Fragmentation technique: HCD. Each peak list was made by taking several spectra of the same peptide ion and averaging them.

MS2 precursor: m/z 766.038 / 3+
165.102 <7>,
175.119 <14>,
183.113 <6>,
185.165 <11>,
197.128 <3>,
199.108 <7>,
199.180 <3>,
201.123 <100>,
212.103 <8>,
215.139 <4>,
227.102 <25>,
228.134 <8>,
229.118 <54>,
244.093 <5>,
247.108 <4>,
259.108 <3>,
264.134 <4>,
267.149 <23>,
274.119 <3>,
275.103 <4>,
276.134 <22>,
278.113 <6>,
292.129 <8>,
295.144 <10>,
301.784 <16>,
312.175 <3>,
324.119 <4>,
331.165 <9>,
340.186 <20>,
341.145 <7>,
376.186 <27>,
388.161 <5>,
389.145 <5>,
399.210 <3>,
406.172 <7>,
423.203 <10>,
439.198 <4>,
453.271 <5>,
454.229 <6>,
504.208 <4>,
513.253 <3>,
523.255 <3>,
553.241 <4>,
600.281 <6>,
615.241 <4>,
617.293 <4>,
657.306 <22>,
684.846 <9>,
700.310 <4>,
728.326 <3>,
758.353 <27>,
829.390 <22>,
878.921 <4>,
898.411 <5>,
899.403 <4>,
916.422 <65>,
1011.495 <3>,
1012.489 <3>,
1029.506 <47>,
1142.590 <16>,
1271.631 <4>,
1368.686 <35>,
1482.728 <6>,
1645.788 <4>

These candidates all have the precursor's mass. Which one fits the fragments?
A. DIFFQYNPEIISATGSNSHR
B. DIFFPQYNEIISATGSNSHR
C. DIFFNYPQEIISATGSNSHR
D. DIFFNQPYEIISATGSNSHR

The answer is A. The matched b and y ions number 19 for A, 15 for B, 15 for C and 15 for D.

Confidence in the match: 99%
Peaks accounted for: y1 (175.12); int(PE-28) (199.11); a2 (201.12); int(NP) (212.10); int(PE) (227.10); b2 (229.12); int(GSN) (259.11); int(FF-28) (267.15); int(FQ) (276.13); int(YN) (278.11); y5-17^2 (292.13); int(FF) (295.14); y2 (312.18); int(PEI) (340.19); int(NPE) (341.15); b3 (376.19); y3 (399.21); int(QYN) (406.17); int(FFQ) (423.20); int(FQY) (439.20); int(PEII) (453.27); int(NPEI) (454.23); int(YNPE) (504.21); y4 (513.25); b4 (523.26); int(FQYN) (553.24); y5 (600.28); y6 (657.31); y13^2 (684.85); y7 (758.35); y8 (829.39); y16-17^2 (878.92); y9-18 (898.41); y9-17 (899.40); y9 (916.42); y10-18 (1011.50); y10-17 (1012.49); y10 (1029.51); y11 (1142.59); y12 (1271.63); y13 (1368.69); y14 (1482.73); y15 (1645.79)